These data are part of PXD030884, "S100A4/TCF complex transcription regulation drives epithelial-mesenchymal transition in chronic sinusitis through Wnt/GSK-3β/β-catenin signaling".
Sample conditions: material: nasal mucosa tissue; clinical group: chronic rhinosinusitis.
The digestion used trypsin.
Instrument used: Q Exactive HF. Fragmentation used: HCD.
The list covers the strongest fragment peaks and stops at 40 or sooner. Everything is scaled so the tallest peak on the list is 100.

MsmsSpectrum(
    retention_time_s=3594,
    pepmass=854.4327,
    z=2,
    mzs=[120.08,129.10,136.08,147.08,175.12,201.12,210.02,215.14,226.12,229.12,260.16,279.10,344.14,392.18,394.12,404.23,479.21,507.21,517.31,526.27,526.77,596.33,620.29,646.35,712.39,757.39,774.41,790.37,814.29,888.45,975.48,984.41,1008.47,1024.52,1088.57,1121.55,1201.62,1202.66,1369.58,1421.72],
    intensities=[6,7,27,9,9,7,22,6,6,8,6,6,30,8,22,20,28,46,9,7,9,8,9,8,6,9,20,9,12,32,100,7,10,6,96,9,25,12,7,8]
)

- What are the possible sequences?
  IDDYLLSNQELTQR, 0.99

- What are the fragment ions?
  975.48 y8 | 1088.57 y9 | 507.21 b4 | 888.45 y7 | 344.14 b3 | 479.21 a4 | 136.08 Imm-Y | 394.12 int. DDY | 774.41 y6 | 404.23 y3 | 175.12 y1 | 757.39 y6-NH3 | 620.29 b5 | 517.31 y4 | 392.18 int. DYL | 646.35 y5 | 229.12 b2 | 201.12 a2 | 279.10 int. DY | 215.14 int. LT